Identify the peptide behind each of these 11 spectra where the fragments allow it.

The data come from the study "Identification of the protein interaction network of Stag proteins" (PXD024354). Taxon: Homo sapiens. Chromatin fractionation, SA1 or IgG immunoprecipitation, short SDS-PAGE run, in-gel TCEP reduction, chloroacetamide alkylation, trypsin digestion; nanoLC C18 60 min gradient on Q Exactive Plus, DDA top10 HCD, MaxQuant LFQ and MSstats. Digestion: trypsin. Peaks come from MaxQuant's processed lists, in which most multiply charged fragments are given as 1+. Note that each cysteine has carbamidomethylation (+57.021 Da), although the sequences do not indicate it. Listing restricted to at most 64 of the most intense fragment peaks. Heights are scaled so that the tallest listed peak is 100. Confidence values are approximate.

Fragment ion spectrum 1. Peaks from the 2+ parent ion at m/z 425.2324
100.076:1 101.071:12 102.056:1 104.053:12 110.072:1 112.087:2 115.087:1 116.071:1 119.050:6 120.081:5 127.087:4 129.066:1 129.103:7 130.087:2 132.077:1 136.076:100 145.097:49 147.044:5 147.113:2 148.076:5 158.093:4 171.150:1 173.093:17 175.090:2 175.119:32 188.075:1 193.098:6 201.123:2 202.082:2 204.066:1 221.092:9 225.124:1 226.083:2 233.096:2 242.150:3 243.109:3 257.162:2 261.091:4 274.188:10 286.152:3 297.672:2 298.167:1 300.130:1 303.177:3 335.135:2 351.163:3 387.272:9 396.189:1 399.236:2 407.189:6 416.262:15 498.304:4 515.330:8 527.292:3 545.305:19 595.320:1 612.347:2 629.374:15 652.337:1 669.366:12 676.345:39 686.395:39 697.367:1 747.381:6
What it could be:
- YGNQLVR, 0.99
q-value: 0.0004
Protein's organism: Homo sapiens
Measured neutral mass: 848.450 Da
Identified fragments:
100.076 1 ?
101.071 12 imm Q
102.056 1 ?
104.053 12 ?
110.072 1 ?
112.087 2 imm R-NH3
115.087 1 ?
116.071 1 ?
119.050 6 ?
120.081 5 ?
127.087 4 ?
129.066 1 ?
129.103 7 ?
130.087 2 ?
132.077 1 ?
136.076 100 imm Y
145.097 49 ?
147.044 5 ?
147.113 2 ?
148.076 5 ?
158.093 4 y1-NH3
171.150 1 ?
173.093 17 ?
175.090 2 ?
175.119 32 y1
188.075 1 ?
193.098 6 a2
201.123 2 ?
202.082 2 ?
204.066 1 ?
221.092 9 b2
225.124 1 ?
226.083 2 ?
233.096 2 ?
242.150 3 int QL
243.109 3 int NQ
257.162 2 y2-NH3
261.091 4 ?
274.188 10 y2
286.152 3 ?
297.672 2 ?
298.167 1 ?
300.130 1 int GNQ
303.177 3 ?
335.135 2 b3
351.163 3 ?
387.272 9 y3
396.189 1 ?
399.236 2 ?
407.189 6 ?
416.262 15 ?
498.304 4 y4-NH3
515.330 8 y4
527.292 3 ?
545.305 19 ?
595.320 1 ?
612.347 2 y5-NH3
629.374 15 y5
652.337 1 ?
669.366 12 y6-NH3
676.345 39 ?
686.395 39 y6
697.367 1 ?
747.381 6 ?

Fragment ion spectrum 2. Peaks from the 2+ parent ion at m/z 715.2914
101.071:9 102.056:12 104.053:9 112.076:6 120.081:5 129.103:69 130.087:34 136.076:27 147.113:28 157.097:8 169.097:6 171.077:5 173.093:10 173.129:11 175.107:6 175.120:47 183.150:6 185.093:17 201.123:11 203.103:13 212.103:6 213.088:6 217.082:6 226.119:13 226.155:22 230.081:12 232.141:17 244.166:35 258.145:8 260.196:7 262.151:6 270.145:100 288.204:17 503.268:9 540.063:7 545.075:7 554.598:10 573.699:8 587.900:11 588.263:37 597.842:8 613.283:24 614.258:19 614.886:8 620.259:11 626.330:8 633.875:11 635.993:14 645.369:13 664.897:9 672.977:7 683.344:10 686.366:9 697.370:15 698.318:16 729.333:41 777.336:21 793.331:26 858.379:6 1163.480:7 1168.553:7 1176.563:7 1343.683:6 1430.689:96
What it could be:
- TTSSM[Oxidation]EPNEMMR, 0.70
- TTSSMEPNEM[Oxidation]MR, 0.10
- TTSSMEPNEMM[Oxidation]R, 0.10
Protein's organism: Homo sapiens
Measured neutral mass: 1428.568 Da
Identified fragments, assuming the first:
101.071 9 ?
102.056 12 imm E
104.053 9 imm M
112.076 6 ?
120.081 5 ?
129.103 69 ?
130.087 34 ?
136.076 27 ?
147.113 28 ?
157.097 8 ?
169.097 6 ?
171.077 5 ?
173.093 10 ?
173.129 11 ?
175.107 6 a2
175.120 47 y1
183.150 6 ?
185.093 17 b2-H2O
201.123 11 ?
203.103 13 b2
212.103 6 ?
213.088 6 ?
217.082 6 ?
226.119 13 ?
226.155 22 ?
230.081 12 ?
232.141 17 ?
244.166 35 ?
258.145 8 ?
260.196 7 ?
262.151 6 ?
270.145 100 ?
288.204 17 ?
503.268 9 ?
540.063 7 ?
545.075 7 ?
554.598 10 ?
573.699 8 ?
587.900 11 ?
588.263 37 ?
597.842 8 ?
613.283 24 ?
614.258 19 ?
614.886 8 ?
620.259 11 ?
626.330 8 ?
633.875 11 ?
635.993 14 ?
645.369 13 ?
664.897 9 ?
672.977 7 ?
683.344 10 ?
686.366 9 ?
697.370 15 ?
698.318 16 ?
729.333 41 ?
777.336 21 y6
793.331 26 ?
858.379 6 ?
1163.480 7 y10-CH4SO
1168.553 7 ?
1176.563 7 ?
1343.683 6 ?
1430.689 96 ?

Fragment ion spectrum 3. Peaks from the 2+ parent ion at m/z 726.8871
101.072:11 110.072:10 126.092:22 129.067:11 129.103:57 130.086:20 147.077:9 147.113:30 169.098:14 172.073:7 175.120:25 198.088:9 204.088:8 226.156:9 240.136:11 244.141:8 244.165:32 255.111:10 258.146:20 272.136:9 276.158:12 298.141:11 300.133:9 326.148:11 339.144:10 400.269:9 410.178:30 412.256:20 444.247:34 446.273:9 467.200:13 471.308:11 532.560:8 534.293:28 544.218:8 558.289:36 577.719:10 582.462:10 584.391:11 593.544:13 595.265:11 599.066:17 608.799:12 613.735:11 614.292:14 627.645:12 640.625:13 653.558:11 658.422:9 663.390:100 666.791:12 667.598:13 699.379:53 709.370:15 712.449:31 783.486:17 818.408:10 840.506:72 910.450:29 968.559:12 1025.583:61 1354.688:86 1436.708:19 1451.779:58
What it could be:
- GAGGGGAGQGAGALARPK, 0.99
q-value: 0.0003
Protein's organism: Homo sapiens
Measured neutral mass: 1451.760 Da
Identified fragments:
101.072 11 a2
110.072 10 ?
126.092 22 ?
129.067 11 b2
129.103 57 y1-H2O
130.086 20 y1-NH3
147.077 9 ?
147.113 30 y1
169.098 14 ?
172.073 7 int GGG
175.120 25 ?
198.088 9 ?
204.088 8 ?
226.156 9 y2-H2O
240.136 11 ?
244.141 8 ?
244.165 32 y2
255.111 10 ?
258.146 20 ?
272.136 9 a5
276.158 12 ?
298.141 11 ?
300.133 9 b5
326.148 11 ?
339.144 10 b6-H2O
400.269 9 y3
410.178 30 b7-H2O
412.256 20 ?
444.247 34 ?
446.273 9 ?
467.200 13 b8-H2O
471.308 11 y4
532.560 8 ?
534.293 28 ?
544.218 8 ?
558.289 36 ?
577.719 10 ?
582.462 10 ?
584.391 11 y5
593.544 13 ?
595.265 11 b9-H2O
599.066 17 ?
608.799 12 ?
613.735 11 ?
614.292 14 ?
627.645 12 ?
640.625 13 ?
653.558 11 ?
658.422 9 ?
663.390 100 ?
666.791 12 ?
667.598 13 ?
699.379 53 ?
709.370 15 ?
712.449 31 y7
783.486 17 y8
818.408 10 ?
840.506 72 y9
910.450 29 ?
968.559 12 y10
1025.583 61 y11
1354.688 86 ?
1436.708 19 ?
1451.779 58 ?

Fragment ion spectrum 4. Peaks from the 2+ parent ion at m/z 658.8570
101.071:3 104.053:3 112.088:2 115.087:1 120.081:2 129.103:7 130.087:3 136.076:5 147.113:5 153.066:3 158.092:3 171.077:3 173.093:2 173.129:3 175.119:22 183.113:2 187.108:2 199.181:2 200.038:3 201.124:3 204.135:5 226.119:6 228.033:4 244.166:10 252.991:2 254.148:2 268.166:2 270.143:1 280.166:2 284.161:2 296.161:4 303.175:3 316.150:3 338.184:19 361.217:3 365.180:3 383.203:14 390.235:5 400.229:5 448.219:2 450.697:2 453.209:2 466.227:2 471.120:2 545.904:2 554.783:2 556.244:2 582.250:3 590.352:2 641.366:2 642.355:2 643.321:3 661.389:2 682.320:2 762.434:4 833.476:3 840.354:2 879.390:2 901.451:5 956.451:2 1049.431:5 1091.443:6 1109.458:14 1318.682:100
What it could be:
- [Gln->pyro-Glu]-QALSTATATVSVGK, 0.90
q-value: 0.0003
Protein's organism: Homo sapiens
Measured neutral mass: 1315.699 Da
Identified fragments:
101.071 3 imm Q
104.053 3 ?
112.088 2 ?
115.087 1 ?
120.081 2 ?
129.103 7 y1-H2O
130.087 3 y1-NH3
136.076 5 ?
147.113 5 y1
153.066 3 ?
158.092 3 ?
171.077 3 ?
173.093 2 ?
173.129 3 ?
175.119 22 ?
183.113 2 ?
187.108 2 y2-NH3
199.181 2 ?
200.038 3 ?
201.124 3 ?
204.135 5 y2
226.119 6 ?
228.033 4 ?
244.166 10 ?
252.991 2 ?
254.148 2 ?
268.166 2 a3
270.143 1 ?
280.166 2 ?
284.161 2 ?
296.161 4 b3
303.175 3 ?
316.150 3 ?
338.184 19 ?
361.217 3 ?
365.180 3 b4-H2O
383.203 14 ?
390.235 5 y4
400.229 5 ?
448.219 2 ?
450.697 2 ?
453.209 2 ?
466.227 2 b5-H2O
471.120 2 ?
545.904 2 ?
554.783 2 ?
556.244 2 ?
582.250 3 ?
590.352 2 y6
641.366 2 ?
642.355 2 ?
643.321 3 ?
661.389 2 y7
682.320 2 ?
762.434 4 y8
833.476 3 y9
840.354 2 ?
879.390 2 ?
901.451 5 ?
956.451 2 ?
1049.431 5 ?
1091.443 6 ?
1109.458 14 ?
1318.682 100 ?

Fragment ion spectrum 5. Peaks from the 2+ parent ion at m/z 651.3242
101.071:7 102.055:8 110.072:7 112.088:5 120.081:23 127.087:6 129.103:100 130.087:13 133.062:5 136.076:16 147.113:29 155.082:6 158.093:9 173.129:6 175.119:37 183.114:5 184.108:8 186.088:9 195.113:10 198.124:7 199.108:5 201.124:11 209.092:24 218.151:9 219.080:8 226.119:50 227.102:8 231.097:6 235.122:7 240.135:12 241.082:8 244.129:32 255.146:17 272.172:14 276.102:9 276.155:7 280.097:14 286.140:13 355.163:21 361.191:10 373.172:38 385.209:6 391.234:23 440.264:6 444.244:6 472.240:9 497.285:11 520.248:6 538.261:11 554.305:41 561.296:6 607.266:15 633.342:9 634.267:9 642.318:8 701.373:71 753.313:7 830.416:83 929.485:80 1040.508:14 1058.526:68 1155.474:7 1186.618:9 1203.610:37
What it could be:
- DKEVEFGGPAPR, 0.90
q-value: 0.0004
Protein's organism: Homo sapiens
Measured neutral mass: 1300.634 Da
Identified fragments:
101.071 7 ?
102.055 8 imm E
110.072 7 ?
112.088 5 imm R-NH3
120.081 23 imm F
127.087 6 int GP-CO
129.103 100 ?
130.087 13 ?
133.062 5 ?
136.076 16 ?
147.113 29 ?
155.082 6 int GP
158.093 9 y1-NH3
173.129 6 ?
175.119 37 y1
183.114 5 ?
184.108 8 ?
186.088 9 ?
195.113 10 ?
198.124 7 ?
199.108 5 ?
201.124 11 ?
209.092 24 ?
218.151 9 ?
219.080 8 ?
226.119 50 b2-H2O
227.102 8 b2-NH3
231.097 6 ?
235.122 7 ?
240.135 12 ?
241.082 8 ?
244.129 32 b2
255.146 17 y2-NH3
272.172 14 y2
276.102 9 ?
276.155 7 ?
280.097 14 ?
286.140 13 ?
355.163 21 b3-H2O
361.191 10 ?
373.172 38 b3
385.209 6 ?
391.234 23 ?
440.264 6 y4
444.244 6 a4
472.240 9 b4
497.285 11 y5
520.248 6 ?
538.261 11 ?
554.305 41 y6
561.296 6 ?
607.266 15 ?
633.342 9 ?
634.267 9 ?
642.318 8 parent-H2O^2
701.373 71 y7
753.313 7 ?
830.416 83 y8
929.485 80 y9
1040.508 14 y10-H2O
1058.526 68 y10
1155.474 7 ?
1186.618 9 y11
1203.610 37 ?

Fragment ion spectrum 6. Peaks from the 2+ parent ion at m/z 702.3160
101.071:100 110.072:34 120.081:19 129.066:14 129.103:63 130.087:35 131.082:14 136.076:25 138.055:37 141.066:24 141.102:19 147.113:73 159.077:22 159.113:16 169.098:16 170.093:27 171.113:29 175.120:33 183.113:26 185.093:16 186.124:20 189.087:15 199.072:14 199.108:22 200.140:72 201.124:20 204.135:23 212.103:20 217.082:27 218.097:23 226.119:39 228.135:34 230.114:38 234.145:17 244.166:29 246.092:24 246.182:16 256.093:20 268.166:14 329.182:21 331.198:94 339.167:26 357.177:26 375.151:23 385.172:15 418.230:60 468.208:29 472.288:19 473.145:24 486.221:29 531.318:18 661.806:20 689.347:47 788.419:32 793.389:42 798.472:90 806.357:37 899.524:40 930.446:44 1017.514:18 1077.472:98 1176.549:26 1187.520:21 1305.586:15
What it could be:
- TPQPSSPMDQMGK, 0.90
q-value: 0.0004
Protein's organism: Homo sapiens
Measured neutral mass: 1402.617 Da
Identified fragments:
101.071 100 imm Q
110.072 34 ?
120.081 19 ?
129.066 14 ?
129.103 63 y1-H2O
130.087 35 y1-NH3
131.082 14 ?
136.076 25 ?
138.055 37 ?
141.066 24 ?
141.102 19 ?
147.113 73 y1
159.077 22 ?
159.113 16 ?
169.098 16 ?
170.093 27 ?
171.113 29 a2
175.120 33 ?
183.113 26 ?
185.093 16 ?
186.124 20 y2-H2O
189.087 15 ?
199.072 14 ?
199.108 22 b2
200.140 72 ?
201.124 20 ?
204.135 23 y2
212.103 20 ?
217.082 27 ?
218.097 23 ?
226.119 39 ?
228.135 34 ?
230.114 38 ?
234.145 17 ?
244.166 29 ?
246.092 24 ?
246.182 16 ?
256.093 20 ?
268.166 14 ?
329.182 21 ?
331.198 94 ?
339.167 26 ?
357.177 26 ?
375.151 23 ?
385.172 15 ?
418.230 60 ?
468.208 29 ?
472.288 19 ?
473.145 24 ?
486.221 29 ?
531.318 18 ?
661.806 20 ?
689.347 47 ?
788.419 32 ?
793.389 42 ?
798.472 90 ?
806.357 37 y7
899.524 40 ?
930.446 44 ?
1017.514 18 ?
1077.472 98 y10
1176.549 26 ?
1187.520 21 y11-H2O
1305.586 15 ?

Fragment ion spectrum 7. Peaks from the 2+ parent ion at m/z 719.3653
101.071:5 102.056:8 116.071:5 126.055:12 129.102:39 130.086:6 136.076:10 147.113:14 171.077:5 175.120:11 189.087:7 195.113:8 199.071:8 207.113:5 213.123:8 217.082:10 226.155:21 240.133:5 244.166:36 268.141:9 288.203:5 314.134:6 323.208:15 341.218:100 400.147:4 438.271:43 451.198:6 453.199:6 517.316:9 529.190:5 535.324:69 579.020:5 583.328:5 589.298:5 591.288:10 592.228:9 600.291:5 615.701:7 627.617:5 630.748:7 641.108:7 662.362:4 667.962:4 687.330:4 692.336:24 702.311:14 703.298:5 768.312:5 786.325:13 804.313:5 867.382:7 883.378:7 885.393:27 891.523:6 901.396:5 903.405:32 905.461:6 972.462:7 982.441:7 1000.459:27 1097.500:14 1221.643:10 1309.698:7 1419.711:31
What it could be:
- ESSGGEKEVPPPPK, 0.99
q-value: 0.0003
Protein's organism: Homo sapiens
Measured neutral mass: 1436.716 Da
Identified fragments:
101.071 5 ?
102.056 8 a1
116.071 5 ?
126.055 12 ?
129.102 39 y1-H2O
130.086 6 y1-NH3
136.076 10 ?
147.113 14 y1
171.077 5 ?
175.120 11 ?
189.087 7 a2
195.113 8 int PP
199.071 8 b2-H2O
207.113 5 ?
213.123 8 ?
217.082 10 b2
226.155 21 y2-H2O
240.133 5 ?
244.166 36 y2
268.141 9 ?
288.203 5 ?
314.134 6 ?
323.208 15 y3-H2O
341.218 100 y3
400.147 4 b5-H2O
438.271 43 y4
451.198 6 ?
453.199 6 ?
517.316 9 ?
529.190 5 b6-H2O
535.324 69 y5
579.020 5 ?
583.328 5 ?
589.298 5 ?
591.288 10 ?
592.228 9 ?
600.291 5 ?
615.701 7 ?
627.617 5 ?
630.748 7 ?
641.108 7 ?
662.362 4 ?
667.962 4 ?
687.330 4 ?
692.336 24 ?
702.311 14 ?
703.298 5 ?
768.312 5 ?
786.325 13 b8-H2O
804.313 5 ?
867.382 7 ?
883.378 7 ?
885.393 27 b9-H2O
891.523 6 y8
901.396 5 ?
903.405 32 b9
905.461 6 ?
972.462 7 a10
982.441 7 b10-H2O
1000.459 27 b10
1097.500 14 ?
1221.643 10 y12
1309.698 7 ?
1419.711 31 ?

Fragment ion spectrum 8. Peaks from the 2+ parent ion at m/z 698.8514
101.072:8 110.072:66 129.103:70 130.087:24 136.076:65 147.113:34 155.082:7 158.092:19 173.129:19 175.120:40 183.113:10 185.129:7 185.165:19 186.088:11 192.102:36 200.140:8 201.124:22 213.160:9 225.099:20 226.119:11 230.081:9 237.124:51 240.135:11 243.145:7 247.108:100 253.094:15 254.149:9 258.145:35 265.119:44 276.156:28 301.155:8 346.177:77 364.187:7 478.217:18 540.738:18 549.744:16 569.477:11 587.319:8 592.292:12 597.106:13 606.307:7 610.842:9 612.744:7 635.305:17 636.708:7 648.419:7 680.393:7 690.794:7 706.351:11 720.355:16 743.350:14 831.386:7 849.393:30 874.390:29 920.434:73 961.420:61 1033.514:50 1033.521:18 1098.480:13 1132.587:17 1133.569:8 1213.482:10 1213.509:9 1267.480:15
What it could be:
- YTVLAENKSDEK, 0.99
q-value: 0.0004
Protein's organism: Homo sapiens
Measured neutral mass: 1395.688 Da
Identified fragments:
101.072 8 ?
110.072 66 ?
129.103 70 y1-H2O
130.087 24 y1-NH3
136.076 65 imm Y
147.113 34 y1
155.082 7 ?
158.092 19 ?
173.129 19 int TV-CO
175.120 40 ?
183.113 10 int TV-H2O
185.129 7 int LA
185.165 19 int VL-CO
186.088 11 ?
192.102 36 ?
200.140 8 ?
201.124 22 int TV
213.160 9 int VL
225.099 20 ?
226.119 11 ?
230.081 9 ?
237.124 51 a2
240.135 11 ?
243.145 7 int NK
247.108 100 b2-H2O
253.094 15 ?
254.149 9 ?
258.145 35 y2-H2O
265.119 44 b2
276.156 28 y2
301.155 8 ?
346.177 77 b3-H2O
364.187 7 b3
478.217 18 y4
540.738 18 ?
549.744 16 ?
569.477 11 ?
587.319 8 ?
592.292 12 ?
597.106 13 ?
606.307 7 y5
610.842 9 ?
612.744 7 ?
635.305 17 ?
636.708 7 ?
648.419 7 ?
680.393 7 ?
690.794 7 ?
706.351 11 ?
720.355 16 y6
743.350 14 ?
831.386 7 y7-H2O
849.393 30 y7
874.390 29 ?
920.434 73 y8
961.420 61 ?
1033.514 50 y9
1033.521 18 ?
1098.480 13 ?
1132.587 17 y10
1133.569 8 ?
1213.482 10 ?
1213.509 9 ?
1267.480 15 ?

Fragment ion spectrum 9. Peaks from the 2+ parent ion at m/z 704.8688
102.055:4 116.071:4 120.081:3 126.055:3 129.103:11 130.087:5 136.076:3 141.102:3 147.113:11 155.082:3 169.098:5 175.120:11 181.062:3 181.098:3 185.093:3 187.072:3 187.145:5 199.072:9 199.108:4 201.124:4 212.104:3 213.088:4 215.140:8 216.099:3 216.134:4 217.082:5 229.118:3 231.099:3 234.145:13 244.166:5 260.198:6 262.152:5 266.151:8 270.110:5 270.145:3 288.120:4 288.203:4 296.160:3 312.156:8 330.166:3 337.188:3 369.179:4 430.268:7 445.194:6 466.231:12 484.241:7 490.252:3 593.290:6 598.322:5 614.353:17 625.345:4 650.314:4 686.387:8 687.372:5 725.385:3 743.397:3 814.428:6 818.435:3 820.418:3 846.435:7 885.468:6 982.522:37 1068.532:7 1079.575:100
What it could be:
- ESLPPAAEPSPVSK, 0.99
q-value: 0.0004
Protein's organism: Homo sapiens
Measured neutral mass: 1407.723 Da
Identified fragments:
102.055 4 a1
116.071 4 ?
120.081 3 ?
126.055 3 ?
129.103 11 y1-H2O
130.087 5 y1-NH3
136.076 3 ?
141.102 3 int PA-CO
147.113 11 y1
155.082 3 ?
169.098 5 int PA
175.120 11 ?
181.062 3 ?
181.098 3 ?
185.093 3 int PS
187.072 3 ?
187.145 5 ?
199.072 9 b2-H2O
199.108 4 ?
201.124 4 int SL
212.104 3 ?
213.088 4 ?
215.140 8 ?
216.099 3 ?
216.134 4 y2-H2O
217.082 5 b2
229.118 3 ?
231.099 3 ?
234.145 13 y2
244.166 5 ?
260.198 6 ?
262.152 5 ?
266.151 8 int PPA
270.110 5 ?
270.145 3 ?
288.120 4 ?
288.203 4 ?
296.160 3 ?
312.156 8 b3-H2O
330.166 3 b3
337.188 3 int PPAA
369.179 4 int PAAE
430.268 7 y4
445.194 6 ?
466.231 12 int PPAAE
484.241 7 ?
490.252 3 ?
593.290 6 ?
598.322 5 ?
614.353 17 y6
625.345 4 ?
650.314 4 ?
686.387 8 ?
687.372 5 ?
725.385 3 y7-H2O
743.397 3 y7
814.428 6 y8
818.435 3 ?
820.418 3 ?
846.435 7 ?
885.468 6 y9
982.522 37 y10
1068.532 7 ?
1079.575 100 y11

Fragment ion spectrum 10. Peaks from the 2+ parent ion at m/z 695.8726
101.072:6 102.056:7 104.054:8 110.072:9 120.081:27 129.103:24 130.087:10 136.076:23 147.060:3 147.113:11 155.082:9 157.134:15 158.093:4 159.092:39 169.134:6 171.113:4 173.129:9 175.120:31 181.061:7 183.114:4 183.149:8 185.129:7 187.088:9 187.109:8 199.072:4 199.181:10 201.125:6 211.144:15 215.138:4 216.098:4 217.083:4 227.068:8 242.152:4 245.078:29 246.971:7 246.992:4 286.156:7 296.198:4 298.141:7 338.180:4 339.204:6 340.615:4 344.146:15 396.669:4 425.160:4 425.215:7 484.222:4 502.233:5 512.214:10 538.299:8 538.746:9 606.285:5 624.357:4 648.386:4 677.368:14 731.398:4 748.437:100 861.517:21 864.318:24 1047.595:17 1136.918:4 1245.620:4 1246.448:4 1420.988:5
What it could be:
- EDVWLPLISYR, 0.99
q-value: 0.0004
Protein's organism: Homo sapiens
Measured neutral mass: 1389.731 Da
Identified fragments:
101.072 6 ?
102.056 7 a1
104.054 8 ?
110.072 9 ?
120.081 27 ?
129.103 24 ?
130.087 10 ?
136.076 23 imm Y
147.060 3 ?
147.113 11 ?
155.082 9 ?
157.134 15 ?
158.093 4 y1-NH3
159.092 39 imm W
169.134 6 ?
171.113 4 ?
173.129 9 int IS-CO
175.120 31 y1
181.061 7 ?
183.114 4 int IS-H2O
183.149 8 int LP-CO
185.129 7 ?
187.088 9 ?
187.109 8 ?
199.072 4 ?
199.181 10 ?
201.125 6 int IS
211.144 15 int LP
215.138 4 ?
216.098 4 ?
217.083 4 a2
227.068 8 b2-H2O
242.152 4 ?
245.078 29 b2
246.971 7 ?
246.992 4 ?
286.156 7 int VW
296.198 4 ?
298.141 7 ?
338.180 4 y2
339.204 6 ?
340.615 4 ?
344.146 15 b3
396.669 4 ?
425.160 4 ?
425.215 7 y3
484.222 4 ?
502.233 5 ?
512.214 10 b4-H2O
538.299 8 y4
538.746 9 ?
606.285 5 ?
624.357 4 ?
648.386 4 ?
677.368 14 ?
731.398 4 y6-NH3
748.437 100 y6
861.517 21 y7
864.318 24 ?
1047.595 17 y8
1136.918 4 ?
1245.620 4 ?
1246.448 4 ?
1420.988 5 ?

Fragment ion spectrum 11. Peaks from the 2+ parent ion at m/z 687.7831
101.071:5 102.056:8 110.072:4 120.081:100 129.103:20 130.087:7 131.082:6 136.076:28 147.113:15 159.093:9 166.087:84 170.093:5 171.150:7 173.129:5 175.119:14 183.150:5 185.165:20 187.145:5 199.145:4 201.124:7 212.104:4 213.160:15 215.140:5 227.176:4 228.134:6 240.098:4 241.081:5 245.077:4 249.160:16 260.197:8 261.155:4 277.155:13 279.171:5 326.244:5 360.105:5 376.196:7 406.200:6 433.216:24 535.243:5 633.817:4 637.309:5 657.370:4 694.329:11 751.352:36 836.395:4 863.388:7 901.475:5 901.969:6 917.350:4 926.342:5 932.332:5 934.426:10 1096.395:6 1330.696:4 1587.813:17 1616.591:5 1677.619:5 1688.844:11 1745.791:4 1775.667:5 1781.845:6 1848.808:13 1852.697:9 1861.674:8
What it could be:
- YLEESDEDDLF, 0.99
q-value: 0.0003
Protein's organism: Homo sapiens
Measured neutral mass: 1373.552 Da
Identified fragments:
101.071 5 ?
102.056 8 imm E
110.072 4 ?
120.081 100 imm F
129.103 20 ?
130.087 7 ?
131.082 6 ?
136.076 28 imm Y
147.113 15 ?
159.093 9 ?
166.087 84 y1
170.093 5 ?
171.150 7 ?
173.129 5 ?
175.119 14 ?
183.150 5 ?
185.165 20 ?
187.145 5 ?
199.145 4 ?
201.124 7 ?
212.104 4 ?
213.160 15 ?
215.140 5 ?
227.176 4 ?
228.134 6 ?
240.098 4 ?
241.081 5 ?
245.077 4 ?
249.160 16 a2
260.197 8 ?
261.155 4 ?
277.155 13 b2
279.171 5 y2
326.244 5 ?
360.105 5 int DED
376.196 7 ?
406.200 6 b3
433.216 24 ?
535.243 5 b4
633.817 4 ?
637.309 5 ?
657.370 4 ?
694.329 11 ?
751.352 36 ?
836.395 4 ?
863.388 7 ?
901.475 5 ?
901.969 6 ?
917.350 4 ?
926.342 5 ?
932.332 5 ?
934.426 10 ?
1096.395 6 b9
1330.696 4 ?
1587.813 17 ?
1616.591 5 ?
1677.619 5 ?
1688.844 11 ?
1745.791 4 ?
1775.667 5 ?
1781.845 6 ?
1848.808 13 ?
1852.697 9 ?
1861.674 8 ?